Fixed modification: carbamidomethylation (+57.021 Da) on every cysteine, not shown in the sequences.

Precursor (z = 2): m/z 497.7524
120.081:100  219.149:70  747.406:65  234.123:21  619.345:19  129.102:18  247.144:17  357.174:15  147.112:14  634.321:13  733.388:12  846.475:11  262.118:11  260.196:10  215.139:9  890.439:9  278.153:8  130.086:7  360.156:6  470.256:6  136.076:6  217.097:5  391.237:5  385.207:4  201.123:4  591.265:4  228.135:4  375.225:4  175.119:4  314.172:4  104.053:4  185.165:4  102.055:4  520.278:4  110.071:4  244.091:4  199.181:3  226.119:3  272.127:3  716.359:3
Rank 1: NFNPFDLK, probability 99%
PTMs: none; Elemental formula: C47H67N11O13; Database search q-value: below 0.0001; Protein match: Outer membrane protein assembly factor BamA (bamA, A0AAQ0LKD3); Residues: 826-833; Protein's organism: Bacteroides intestinalis; Observed mass: 993.490 Da; Order taken from the database: N1-F2, P4-F5
Ions assigned:
m/z 120.081: imm F
m/z 129.102: y(1)-H2O
m/z 130.086: y(1)-NH3
m/z 147.112: y(1)
m/z 234.123: a(2)
m/z 260.196: y(2)
m/z 262.118: b(2)
m/z 360.156: int PFD
m/z 375.225: y(3)
m/z 619.345: y(5)
m/z 716.359: y(6)-NH3
m/z 733.388: y(6)
Further peaks fit a co-eluting peptide: FVLNELMK (2+, m/z 497.28): b(2) 247.144, y(2) 278.153, y(3) 391.237, y(4) 520.278, y(5) 634.321, y(6) 747.406, y(7) 846.475

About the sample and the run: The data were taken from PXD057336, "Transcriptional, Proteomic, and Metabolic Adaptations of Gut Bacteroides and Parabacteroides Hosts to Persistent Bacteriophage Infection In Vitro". Digestion enzyme: trypsin. Fragment spectra were generated by HCD and measured on Orbitrap Exploris 480.